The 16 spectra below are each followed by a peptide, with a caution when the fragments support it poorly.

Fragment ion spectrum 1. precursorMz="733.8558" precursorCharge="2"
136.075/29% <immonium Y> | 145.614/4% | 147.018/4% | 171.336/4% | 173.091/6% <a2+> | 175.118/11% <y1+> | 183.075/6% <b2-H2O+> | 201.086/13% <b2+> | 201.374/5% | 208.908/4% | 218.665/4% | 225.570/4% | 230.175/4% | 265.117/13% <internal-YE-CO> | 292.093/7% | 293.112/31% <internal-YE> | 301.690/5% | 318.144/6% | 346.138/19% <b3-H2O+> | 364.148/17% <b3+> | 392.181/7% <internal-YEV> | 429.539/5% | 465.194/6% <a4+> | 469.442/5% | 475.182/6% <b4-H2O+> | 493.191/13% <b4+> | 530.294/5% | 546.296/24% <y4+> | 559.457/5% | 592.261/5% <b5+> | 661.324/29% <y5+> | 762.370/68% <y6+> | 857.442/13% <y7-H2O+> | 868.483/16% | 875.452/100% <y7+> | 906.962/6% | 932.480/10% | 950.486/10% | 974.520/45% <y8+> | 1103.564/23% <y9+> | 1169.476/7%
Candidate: EAYEVLTDSQK(fo)R
Confidence: favoured
Close rivals: EAYEVLTDS(fo)QKR [outside chance]
Localization is not certain.

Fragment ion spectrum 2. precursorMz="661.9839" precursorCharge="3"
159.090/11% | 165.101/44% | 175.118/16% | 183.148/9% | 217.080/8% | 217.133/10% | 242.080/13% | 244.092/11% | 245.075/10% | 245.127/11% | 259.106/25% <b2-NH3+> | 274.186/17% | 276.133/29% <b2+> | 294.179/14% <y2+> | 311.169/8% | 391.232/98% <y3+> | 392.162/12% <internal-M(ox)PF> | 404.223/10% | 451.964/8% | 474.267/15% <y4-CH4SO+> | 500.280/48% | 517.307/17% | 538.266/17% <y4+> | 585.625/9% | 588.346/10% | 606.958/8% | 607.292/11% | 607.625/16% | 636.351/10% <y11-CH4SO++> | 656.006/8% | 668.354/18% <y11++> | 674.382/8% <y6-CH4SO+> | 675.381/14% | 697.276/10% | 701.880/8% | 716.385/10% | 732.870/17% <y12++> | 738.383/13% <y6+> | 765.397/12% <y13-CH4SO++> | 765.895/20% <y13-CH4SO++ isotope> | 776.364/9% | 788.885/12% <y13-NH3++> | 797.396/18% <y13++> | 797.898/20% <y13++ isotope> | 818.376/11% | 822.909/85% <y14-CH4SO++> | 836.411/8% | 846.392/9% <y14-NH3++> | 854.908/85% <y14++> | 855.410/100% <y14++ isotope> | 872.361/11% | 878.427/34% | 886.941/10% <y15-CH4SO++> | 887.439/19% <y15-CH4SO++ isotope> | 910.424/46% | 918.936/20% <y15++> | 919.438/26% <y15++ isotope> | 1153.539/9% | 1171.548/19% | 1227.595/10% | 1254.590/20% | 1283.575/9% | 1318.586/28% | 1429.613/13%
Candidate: FQDEEVQRDVSIM(ox)PFK
Confidence: favoured

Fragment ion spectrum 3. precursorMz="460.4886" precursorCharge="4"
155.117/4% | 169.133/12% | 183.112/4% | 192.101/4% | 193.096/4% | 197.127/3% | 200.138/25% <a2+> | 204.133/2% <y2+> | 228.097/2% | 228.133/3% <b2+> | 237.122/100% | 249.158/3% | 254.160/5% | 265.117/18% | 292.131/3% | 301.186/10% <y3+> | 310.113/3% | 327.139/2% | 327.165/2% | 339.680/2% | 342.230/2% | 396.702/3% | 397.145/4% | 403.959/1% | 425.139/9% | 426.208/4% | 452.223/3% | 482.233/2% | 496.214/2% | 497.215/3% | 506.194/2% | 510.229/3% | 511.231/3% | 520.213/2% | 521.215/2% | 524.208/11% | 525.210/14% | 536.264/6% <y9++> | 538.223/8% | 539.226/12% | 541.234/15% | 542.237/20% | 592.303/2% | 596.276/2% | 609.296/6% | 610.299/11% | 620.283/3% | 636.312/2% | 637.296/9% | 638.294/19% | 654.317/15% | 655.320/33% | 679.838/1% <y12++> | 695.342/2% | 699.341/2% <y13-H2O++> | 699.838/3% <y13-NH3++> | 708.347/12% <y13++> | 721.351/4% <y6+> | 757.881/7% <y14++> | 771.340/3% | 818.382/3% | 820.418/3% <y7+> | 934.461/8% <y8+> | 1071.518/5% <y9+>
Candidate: NIPVGSTVHNVEM(diox)KPGK
Confidence: probable
Backbone bonds with an ion: 10 of 16
Stretches of unproven order: N1-I2, S6-V8, E12-K14, G16-K17

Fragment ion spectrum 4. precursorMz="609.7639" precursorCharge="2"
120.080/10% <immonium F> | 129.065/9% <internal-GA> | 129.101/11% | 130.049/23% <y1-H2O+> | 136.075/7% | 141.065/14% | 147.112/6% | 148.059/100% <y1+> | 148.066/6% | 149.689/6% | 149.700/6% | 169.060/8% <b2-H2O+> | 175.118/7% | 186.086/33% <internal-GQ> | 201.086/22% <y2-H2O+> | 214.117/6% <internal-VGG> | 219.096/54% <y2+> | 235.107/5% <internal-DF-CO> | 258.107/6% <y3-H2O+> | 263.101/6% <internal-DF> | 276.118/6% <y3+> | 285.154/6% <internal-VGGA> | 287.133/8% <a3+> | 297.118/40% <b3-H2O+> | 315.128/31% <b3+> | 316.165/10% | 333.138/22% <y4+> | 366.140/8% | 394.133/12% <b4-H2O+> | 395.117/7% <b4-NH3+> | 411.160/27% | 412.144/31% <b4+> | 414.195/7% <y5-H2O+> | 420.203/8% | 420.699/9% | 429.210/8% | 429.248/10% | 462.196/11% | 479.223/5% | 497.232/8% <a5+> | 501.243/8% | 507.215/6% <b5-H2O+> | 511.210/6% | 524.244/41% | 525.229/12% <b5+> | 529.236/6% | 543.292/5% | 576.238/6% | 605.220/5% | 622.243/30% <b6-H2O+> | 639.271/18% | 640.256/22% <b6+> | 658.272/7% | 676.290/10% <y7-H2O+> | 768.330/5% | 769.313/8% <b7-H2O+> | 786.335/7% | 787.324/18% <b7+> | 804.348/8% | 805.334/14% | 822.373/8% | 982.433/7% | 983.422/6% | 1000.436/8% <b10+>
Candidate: EGQN(-nh3)LDFVGGAE
Confidence: favoured

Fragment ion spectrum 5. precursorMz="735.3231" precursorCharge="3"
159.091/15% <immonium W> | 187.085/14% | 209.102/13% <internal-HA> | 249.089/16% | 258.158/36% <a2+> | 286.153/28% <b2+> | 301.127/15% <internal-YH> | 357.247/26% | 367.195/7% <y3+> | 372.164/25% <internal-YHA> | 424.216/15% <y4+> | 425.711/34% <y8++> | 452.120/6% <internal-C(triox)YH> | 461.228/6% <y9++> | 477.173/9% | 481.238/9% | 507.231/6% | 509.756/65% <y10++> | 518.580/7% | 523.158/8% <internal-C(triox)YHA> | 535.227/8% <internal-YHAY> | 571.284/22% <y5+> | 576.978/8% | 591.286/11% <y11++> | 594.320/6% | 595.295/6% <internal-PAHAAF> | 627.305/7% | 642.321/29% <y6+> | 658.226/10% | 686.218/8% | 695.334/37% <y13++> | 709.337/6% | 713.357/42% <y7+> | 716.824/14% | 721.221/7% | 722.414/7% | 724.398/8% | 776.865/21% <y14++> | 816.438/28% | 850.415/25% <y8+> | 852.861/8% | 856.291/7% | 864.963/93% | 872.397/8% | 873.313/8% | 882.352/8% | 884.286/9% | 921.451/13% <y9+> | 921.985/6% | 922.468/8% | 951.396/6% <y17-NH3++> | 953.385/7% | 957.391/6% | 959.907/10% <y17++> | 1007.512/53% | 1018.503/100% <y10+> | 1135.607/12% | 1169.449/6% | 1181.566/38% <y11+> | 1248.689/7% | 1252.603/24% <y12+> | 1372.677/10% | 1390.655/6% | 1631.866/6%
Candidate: VWTNC(triox)YHAYPAHAAFGGYK
Confidence: probable
Backbone bonds with an ion: 13 of 18
Stretches of unproven order: V1-W2, T3-C5, G17-K19

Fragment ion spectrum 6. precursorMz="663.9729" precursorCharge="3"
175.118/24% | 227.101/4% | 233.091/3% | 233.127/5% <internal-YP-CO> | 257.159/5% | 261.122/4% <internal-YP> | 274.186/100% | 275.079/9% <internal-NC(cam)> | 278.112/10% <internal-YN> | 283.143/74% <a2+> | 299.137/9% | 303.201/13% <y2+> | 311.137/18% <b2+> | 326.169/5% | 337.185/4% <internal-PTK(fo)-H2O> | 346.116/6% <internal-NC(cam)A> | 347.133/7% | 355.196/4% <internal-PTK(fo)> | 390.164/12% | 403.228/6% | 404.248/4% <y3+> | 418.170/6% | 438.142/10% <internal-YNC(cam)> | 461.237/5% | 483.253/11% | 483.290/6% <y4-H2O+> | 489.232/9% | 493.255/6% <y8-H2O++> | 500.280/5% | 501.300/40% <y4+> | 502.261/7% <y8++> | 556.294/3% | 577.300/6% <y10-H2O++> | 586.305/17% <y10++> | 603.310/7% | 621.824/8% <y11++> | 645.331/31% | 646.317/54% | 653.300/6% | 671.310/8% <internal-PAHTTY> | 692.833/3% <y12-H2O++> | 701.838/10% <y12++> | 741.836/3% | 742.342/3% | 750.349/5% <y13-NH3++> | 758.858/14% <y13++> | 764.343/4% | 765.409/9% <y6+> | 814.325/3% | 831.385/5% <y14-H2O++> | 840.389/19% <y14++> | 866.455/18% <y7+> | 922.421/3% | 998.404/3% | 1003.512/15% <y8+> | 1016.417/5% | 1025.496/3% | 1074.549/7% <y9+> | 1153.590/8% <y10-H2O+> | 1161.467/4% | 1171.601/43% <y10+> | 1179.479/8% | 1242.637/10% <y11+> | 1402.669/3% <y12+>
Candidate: FYYNC(cam)APAHTTYPTK(fo)K
Confidence: probable
Backbone bonds with an ion: 12 of 15
Stretches of unproven order: F1-Y2, T11-Y12, K15-K16

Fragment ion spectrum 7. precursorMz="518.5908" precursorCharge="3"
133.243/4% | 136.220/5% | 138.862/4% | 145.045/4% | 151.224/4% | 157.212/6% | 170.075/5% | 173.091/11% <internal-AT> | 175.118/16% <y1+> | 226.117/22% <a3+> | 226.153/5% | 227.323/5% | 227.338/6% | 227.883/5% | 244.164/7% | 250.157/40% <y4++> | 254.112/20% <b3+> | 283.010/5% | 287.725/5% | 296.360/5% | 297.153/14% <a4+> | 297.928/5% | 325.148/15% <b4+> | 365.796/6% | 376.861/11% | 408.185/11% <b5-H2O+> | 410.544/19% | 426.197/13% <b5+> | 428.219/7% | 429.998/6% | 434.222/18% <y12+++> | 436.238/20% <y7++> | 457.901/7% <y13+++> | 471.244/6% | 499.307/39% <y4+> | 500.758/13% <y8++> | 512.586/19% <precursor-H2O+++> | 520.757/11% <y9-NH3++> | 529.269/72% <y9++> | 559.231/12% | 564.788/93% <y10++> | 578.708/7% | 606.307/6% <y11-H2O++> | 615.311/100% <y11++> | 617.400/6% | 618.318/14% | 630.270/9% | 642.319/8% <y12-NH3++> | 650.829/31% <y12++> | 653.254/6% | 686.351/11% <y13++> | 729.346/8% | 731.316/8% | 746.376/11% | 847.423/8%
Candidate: (pyro)-EAAATAGEKEDAPRR
Confidence: favoured

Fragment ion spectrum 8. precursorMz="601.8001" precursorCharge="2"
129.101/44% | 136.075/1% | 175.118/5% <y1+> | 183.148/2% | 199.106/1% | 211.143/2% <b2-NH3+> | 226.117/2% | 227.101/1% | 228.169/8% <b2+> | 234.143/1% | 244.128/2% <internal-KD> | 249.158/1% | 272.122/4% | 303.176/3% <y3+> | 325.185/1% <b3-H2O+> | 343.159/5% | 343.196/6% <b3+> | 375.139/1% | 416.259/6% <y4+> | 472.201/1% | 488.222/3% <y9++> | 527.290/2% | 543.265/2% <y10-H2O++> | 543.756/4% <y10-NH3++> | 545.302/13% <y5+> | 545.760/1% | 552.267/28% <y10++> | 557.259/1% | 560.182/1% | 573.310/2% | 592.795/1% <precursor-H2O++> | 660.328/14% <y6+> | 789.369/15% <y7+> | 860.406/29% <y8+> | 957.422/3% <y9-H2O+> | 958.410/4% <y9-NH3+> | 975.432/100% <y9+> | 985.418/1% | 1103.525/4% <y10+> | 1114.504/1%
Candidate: VKDAEDQ(deam)LGAR
Confidence: secure
Backbone bonds with an ion: 9 of 10
Stretches of unproven order: G9-A10

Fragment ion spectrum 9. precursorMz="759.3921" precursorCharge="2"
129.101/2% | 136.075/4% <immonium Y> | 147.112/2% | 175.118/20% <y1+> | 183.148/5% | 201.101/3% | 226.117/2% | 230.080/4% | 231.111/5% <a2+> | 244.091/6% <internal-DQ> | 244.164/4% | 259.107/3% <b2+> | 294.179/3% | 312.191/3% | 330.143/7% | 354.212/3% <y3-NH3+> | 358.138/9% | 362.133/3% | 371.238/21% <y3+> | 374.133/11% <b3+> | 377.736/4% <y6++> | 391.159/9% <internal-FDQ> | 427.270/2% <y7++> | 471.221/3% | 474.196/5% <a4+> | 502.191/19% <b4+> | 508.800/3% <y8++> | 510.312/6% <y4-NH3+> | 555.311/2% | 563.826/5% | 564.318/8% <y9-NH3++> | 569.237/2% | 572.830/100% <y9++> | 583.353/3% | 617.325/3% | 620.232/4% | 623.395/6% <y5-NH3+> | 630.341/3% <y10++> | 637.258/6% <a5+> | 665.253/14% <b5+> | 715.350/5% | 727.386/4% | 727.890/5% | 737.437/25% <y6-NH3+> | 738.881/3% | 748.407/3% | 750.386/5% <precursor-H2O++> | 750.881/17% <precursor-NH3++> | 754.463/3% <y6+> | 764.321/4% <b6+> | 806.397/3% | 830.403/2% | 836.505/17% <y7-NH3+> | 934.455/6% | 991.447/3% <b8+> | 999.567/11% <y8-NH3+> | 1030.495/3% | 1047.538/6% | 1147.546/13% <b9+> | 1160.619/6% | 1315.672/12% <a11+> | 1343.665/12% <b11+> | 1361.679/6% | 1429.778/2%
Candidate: (pyro)-EFDQYVNLRPVR
Confidence: favoured

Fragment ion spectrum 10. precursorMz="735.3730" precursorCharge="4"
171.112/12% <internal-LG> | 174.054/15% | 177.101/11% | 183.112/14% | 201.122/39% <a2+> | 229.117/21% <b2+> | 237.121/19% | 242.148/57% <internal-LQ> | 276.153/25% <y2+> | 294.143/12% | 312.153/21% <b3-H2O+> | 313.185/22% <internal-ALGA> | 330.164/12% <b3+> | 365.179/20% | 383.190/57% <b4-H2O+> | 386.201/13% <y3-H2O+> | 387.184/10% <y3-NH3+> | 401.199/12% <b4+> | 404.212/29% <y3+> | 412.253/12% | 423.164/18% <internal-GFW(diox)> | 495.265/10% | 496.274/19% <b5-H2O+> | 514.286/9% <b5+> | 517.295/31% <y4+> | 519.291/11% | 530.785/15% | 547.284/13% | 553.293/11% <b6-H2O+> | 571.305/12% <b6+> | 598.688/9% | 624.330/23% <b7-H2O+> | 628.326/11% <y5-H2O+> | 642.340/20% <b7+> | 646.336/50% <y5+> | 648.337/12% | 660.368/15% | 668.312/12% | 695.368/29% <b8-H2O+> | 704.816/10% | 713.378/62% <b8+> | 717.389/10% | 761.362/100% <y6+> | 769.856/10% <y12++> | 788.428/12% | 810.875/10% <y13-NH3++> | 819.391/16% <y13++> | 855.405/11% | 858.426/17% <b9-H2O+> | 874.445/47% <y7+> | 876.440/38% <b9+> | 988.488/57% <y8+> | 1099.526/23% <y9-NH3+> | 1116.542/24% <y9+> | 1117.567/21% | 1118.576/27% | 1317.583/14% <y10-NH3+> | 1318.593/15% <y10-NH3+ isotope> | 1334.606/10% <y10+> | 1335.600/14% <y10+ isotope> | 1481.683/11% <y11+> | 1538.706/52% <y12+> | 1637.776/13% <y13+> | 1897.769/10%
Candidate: EVTALGAAYLAGLAVGFW(diox)QNLDELQEK
Confidence: probable
Backbone bonds with an ion: 20 of 26
Stretches of unproven order: E1-V2, L10-A14, E26-K27

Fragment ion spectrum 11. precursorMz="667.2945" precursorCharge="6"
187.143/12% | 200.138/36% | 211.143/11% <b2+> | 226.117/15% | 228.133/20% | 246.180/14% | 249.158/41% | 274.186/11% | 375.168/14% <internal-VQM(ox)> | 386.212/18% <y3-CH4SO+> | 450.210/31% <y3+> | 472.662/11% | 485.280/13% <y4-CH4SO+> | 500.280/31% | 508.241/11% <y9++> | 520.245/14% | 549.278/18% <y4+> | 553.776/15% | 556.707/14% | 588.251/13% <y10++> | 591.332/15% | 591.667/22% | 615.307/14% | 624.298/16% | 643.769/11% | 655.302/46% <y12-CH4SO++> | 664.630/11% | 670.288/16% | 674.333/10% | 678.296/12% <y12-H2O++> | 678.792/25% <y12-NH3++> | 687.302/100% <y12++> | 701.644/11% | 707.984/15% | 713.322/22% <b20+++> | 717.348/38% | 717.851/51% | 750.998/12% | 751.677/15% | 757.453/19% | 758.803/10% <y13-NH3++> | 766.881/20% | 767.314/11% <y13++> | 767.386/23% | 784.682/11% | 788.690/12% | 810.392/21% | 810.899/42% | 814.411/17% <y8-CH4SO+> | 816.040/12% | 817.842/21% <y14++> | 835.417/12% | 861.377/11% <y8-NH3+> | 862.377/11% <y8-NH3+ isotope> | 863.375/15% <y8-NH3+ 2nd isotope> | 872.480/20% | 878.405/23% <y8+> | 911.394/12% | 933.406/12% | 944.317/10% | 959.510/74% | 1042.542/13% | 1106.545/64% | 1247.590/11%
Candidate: IPTLEEC(cam)DVC(cam)HGSGAKPGTQPQTC(cam)PTC(cam)HGSGQVQM(ox)R picked at isotope +2
Confidence: probable
Backbone bonds with an ion: 10 of 35
Stretches of unproven order: I1-P2, T3-Q20, P21-Q22, P25-T26, G29-Q32, Q34-R36

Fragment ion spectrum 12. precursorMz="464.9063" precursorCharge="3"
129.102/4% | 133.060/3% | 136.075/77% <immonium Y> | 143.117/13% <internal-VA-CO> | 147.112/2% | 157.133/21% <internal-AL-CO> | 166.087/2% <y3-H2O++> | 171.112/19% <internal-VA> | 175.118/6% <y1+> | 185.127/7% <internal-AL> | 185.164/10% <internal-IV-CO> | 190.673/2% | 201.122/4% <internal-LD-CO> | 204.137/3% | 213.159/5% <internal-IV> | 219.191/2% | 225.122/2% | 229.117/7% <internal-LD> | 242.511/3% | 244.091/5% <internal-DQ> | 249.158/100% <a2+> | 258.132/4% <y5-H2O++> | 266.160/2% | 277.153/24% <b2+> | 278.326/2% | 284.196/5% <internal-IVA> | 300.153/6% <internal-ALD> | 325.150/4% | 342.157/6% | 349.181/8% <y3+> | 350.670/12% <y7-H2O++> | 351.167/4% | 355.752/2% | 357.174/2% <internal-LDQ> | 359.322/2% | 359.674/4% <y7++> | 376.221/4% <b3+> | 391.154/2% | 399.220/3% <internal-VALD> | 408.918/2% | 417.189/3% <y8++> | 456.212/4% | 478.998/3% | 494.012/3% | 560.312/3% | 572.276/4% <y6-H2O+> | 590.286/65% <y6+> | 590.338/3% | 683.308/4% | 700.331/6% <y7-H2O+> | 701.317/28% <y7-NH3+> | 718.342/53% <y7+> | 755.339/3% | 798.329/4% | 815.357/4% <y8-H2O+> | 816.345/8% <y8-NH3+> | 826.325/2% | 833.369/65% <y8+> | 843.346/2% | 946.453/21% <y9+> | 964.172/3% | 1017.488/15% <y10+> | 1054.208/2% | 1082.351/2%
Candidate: YIVALDQGT(-h2o)TSSR
Confidence: uncertain
Close rivals: YIVALDQGTT(-h2o)SSR [uncertain]
Localization is not certain.

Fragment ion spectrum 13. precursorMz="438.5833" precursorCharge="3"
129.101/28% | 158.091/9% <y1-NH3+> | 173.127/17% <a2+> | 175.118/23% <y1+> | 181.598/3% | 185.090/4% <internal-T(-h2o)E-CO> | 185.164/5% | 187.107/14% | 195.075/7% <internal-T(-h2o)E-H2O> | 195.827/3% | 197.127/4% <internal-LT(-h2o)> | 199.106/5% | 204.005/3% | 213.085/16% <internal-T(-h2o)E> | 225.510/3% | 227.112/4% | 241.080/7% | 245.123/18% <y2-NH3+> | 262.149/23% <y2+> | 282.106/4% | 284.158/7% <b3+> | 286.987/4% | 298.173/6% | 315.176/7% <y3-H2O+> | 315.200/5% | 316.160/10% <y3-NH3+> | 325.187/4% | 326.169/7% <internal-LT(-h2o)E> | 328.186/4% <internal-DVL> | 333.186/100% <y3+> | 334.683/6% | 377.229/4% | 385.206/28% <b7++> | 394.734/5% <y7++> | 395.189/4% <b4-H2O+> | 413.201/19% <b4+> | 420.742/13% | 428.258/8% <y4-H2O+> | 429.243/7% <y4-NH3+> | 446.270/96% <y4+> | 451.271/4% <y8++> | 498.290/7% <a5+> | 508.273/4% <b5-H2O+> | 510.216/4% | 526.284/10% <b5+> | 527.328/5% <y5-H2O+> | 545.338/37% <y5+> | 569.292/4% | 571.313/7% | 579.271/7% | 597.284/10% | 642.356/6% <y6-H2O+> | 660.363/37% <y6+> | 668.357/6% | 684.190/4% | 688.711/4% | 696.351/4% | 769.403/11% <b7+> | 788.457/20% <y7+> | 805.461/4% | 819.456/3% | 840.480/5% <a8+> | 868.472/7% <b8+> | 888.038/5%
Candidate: SLT(-h2o)EIKDVLASR
Confidence: outside chance
Close rivals: S(-h2o)LTEIKDVLASR [outside chance]; SLTE(-h2o)IKDVLASR [outside chance]
Localization is not certain.

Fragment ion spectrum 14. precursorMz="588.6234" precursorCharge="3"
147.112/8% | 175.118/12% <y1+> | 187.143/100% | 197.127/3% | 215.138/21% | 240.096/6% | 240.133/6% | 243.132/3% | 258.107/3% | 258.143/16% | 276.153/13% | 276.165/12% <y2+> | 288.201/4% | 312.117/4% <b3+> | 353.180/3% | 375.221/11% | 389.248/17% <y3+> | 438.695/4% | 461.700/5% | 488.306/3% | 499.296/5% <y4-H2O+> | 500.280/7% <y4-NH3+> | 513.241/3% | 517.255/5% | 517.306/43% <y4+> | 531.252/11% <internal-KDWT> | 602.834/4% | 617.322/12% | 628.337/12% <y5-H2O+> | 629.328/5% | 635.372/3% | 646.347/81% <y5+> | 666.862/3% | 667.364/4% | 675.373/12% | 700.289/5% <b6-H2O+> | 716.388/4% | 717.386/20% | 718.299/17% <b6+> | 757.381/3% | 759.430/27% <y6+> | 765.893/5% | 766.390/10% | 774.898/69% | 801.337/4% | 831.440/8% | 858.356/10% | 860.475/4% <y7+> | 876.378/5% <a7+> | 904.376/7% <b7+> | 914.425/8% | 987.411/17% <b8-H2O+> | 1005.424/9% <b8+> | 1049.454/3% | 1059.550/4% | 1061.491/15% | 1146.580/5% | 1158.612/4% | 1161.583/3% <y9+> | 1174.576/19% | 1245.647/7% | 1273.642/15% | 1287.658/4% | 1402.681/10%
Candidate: (pyro)-EAEYKDWTIEQITR
Confidence: favoured

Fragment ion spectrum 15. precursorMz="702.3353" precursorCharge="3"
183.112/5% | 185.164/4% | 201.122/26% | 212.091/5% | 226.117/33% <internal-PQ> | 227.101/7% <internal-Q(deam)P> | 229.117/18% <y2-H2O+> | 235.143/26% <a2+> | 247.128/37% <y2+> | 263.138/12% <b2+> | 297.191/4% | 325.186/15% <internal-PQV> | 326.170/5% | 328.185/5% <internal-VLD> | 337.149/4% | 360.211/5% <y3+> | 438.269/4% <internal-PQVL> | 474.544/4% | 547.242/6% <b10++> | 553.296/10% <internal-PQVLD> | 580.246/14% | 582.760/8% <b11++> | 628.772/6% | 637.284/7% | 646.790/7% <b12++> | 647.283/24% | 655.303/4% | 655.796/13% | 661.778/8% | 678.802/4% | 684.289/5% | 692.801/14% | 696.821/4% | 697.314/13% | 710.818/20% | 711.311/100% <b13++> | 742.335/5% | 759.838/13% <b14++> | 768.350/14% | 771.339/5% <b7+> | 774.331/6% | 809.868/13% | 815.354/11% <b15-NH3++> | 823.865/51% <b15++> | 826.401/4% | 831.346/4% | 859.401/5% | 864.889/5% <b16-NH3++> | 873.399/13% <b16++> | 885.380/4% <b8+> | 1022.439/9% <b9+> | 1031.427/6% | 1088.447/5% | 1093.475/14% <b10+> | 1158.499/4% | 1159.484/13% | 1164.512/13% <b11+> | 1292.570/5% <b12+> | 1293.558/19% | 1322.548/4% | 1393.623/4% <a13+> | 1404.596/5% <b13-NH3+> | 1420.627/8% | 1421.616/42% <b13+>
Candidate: VYAGNEHNHAAQQ(deam)PQVLDI
Confidence: uncertain
Close rivals: VYAGNEHNHAAQ(deam)QPQVLDI [outside chance]
Localization is not certain.

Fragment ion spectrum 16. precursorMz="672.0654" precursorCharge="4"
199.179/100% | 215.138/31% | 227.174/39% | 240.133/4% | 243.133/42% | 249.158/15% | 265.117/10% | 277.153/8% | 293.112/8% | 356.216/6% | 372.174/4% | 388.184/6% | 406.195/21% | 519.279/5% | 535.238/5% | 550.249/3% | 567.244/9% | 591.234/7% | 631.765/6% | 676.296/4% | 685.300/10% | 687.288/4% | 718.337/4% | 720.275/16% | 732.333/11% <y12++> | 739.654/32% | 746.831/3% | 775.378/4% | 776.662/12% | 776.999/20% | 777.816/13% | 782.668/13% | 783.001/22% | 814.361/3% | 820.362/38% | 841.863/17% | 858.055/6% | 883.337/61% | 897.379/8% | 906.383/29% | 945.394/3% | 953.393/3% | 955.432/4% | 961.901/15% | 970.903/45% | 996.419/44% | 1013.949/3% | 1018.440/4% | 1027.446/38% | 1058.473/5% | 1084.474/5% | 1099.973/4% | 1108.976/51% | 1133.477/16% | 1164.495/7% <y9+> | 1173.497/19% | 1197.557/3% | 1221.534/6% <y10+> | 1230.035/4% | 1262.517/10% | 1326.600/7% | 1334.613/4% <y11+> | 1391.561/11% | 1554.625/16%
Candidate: GMLMAIEFVDNEIGYNFASEMFR picked at isotope +1
Confidence: outside chance
Close rivals: GMLMAIEFVDN(deam)EIGYNFASEMFR [outside chance]
The 1 Da shift has two readings: isotope or deamidation.

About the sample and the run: The protease used was trypsin. Instrument used: Orbitrap Fusion Lumos. Fragmentation used: HCD.